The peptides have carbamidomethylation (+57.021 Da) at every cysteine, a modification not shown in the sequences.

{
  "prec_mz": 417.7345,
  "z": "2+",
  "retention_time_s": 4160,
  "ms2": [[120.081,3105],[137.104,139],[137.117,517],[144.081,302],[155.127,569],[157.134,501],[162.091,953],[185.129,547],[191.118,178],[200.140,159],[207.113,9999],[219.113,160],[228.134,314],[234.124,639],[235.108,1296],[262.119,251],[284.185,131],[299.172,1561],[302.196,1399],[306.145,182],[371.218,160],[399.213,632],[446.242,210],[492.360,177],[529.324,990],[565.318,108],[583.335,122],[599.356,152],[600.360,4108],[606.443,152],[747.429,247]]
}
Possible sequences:
#1 SFAINFK(+8.01) (99%)
Molecular formula: C34[13C]6H59N7[15N]2O10
Monoisotopic mass: 833.4527 Da
Matched intensity: 93%
Species: Homo sapiens
Precursor neutral mass: 833.454 Da
Order taken from the database: I4-N5
Annotated peaks:
- 120.08: F immonium
- 137.12: y1-H2O
- 155.13: y1
- 157.13: AI-CO internal
- 185.13: AI internal
- 191.12: FA-CO internal
- 200.14: IN-CO internal
- 207.11: a2
- 219.11: FA internal
- 228.13: IN internal
- 234.12: NF-CO internal
- 235.11: b2
- 262.12: NF internal
- 284.19: y2-H2O
- 299.17: AIN internal
- 302.20: y2
- 306.15: b3
- 399.21: y3-NH3
- 446.24: FAIN internal
- 529.32: y4
- 583.34: y5-NH3
- 600.36: y5
- 747.43: y6

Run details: The origin of the sample is Homo sapiens. Proteins were proteolysed with trypsin. The measurements used Q Exactive as the mass spectrometer and HCD for fragmentation.